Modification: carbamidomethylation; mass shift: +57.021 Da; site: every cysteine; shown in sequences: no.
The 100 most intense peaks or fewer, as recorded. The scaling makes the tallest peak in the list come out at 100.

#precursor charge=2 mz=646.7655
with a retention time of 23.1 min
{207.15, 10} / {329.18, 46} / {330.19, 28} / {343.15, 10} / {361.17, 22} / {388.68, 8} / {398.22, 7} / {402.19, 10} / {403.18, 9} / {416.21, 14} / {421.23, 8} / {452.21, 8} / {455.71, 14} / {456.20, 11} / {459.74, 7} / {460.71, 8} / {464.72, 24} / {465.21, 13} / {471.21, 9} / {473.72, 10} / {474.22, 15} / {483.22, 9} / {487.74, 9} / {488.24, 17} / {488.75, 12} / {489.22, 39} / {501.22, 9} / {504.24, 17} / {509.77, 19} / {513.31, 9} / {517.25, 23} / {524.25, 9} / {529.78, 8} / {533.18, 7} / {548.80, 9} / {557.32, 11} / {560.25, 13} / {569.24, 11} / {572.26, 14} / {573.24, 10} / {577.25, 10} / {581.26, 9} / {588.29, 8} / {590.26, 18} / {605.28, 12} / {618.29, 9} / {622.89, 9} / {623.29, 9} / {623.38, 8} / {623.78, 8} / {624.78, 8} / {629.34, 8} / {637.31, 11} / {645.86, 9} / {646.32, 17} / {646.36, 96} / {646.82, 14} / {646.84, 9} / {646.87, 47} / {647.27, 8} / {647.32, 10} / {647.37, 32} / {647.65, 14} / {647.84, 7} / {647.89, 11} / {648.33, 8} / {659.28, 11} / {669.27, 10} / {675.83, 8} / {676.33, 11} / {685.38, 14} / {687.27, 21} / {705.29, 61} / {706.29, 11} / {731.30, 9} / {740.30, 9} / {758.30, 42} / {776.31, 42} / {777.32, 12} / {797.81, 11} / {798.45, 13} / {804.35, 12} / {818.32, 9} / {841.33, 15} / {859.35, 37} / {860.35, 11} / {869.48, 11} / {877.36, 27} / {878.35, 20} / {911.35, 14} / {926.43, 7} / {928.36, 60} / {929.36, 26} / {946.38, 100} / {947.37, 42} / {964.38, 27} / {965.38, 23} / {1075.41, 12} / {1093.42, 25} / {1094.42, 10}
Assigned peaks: 329.18 (y2), 343.15 (b4-H2O), 361.17 (b4), 398.22 (y3-H2O), 416.21 (y3), 471.21 (b5-H2O), 489.22 (b5), 517.25 (y4), 572.26 (b6-H2O), 588.29 (y5), 590.26 (b6), 687.27 (b7-H2O), 705.29 (b7), 706.29 (b7 isotope), 758.30 (b8-H2O), 776.31 (b8), 777.32 (b8 isotope), 804.35 (y7), 859.35 (b9-H2O), 877.36 (b9), 946.38 (b10-H2O), 947.37 (b10-H2O isotope), 964.38 (b10), 1093.42 (b11-H2O)
Peptide matches: {"SGDTQTDATSFY": "99%"}
Chemical formula: C54H77N13O24; Calculated monoisotopic mass: 1291.5204 Da; Precursor mass error: -3.1 ppm; Matched intensity: 39%; Cleavages seen: 7 of 11

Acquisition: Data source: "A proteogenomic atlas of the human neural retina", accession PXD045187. Sample source (organism): Homo sapiens. Sample details: material: neural retina; clinical group: healthy (no visual impairment). Enzyme: chymotrypsin. The measurements were made on timsTOF Pro 2. Low-resolution MS/MS; allow 0.5 m/z on fragment masses.